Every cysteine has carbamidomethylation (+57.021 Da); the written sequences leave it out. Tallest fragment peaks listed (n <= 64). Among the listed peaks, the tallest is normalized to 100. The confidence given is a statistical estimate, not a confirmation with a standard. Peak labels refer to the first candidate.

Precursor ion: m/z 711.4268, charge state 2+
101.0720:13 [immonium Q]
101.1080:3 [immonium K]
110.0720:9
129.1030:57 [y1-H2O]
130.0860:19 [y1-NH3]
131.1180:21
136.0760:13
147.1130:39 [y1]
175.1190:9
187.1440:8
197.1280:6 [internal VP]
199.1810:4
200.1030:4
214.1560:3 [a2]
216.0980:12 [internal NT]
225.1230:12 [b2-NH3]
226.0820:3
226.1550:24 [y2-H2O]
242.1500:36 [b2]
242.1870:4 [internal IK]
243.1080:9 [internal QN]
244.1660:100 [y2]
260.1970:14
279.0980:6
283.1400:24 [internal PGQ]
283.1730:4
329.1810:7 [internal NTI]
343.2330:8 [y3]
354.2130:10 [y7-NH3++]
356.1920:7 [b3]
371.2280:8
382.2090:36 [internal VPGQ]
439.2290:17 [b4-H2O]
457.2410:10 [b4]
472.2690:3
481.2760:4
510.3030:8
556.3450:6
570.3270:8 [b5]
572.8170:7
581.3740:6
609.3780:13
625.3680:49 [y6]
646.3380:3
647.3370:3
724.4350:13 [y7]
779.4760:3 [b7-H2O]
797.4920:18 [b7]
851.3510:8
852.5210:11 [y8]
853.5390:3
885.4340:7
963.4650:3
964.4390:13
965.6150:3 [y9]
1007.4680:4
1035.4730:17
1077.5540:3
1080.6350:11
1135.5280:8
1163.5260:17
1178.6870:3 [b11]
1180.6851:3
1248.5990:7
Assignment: IQNTIKVPGQVPK, 99%
Modifications: none
Theoretical neutral mass: 1420.8402 Da
Precursor error: -0.8 ppm
Bond coverage: 9 of 12
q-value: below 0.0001
Protein's organism: Neurospora crassa
Residues whose order the peaks leave open: I1-Q2, P8-Q10

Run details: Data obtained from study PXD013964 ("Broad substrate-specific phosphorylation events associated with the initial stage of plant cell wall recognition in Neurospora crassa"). The biological material was derived from Neurospora crassa. Recorded for this sample: strain: FGSC 2489; genotype: wild type; medium: Vogel's salts, pre-grown on 2% sucrose; treatment: D-galacturonic acid + L-rhamnose; dose: 1 mM each; time: 2 minute. Enzyme: trypsin. Acquired on Q Exactive.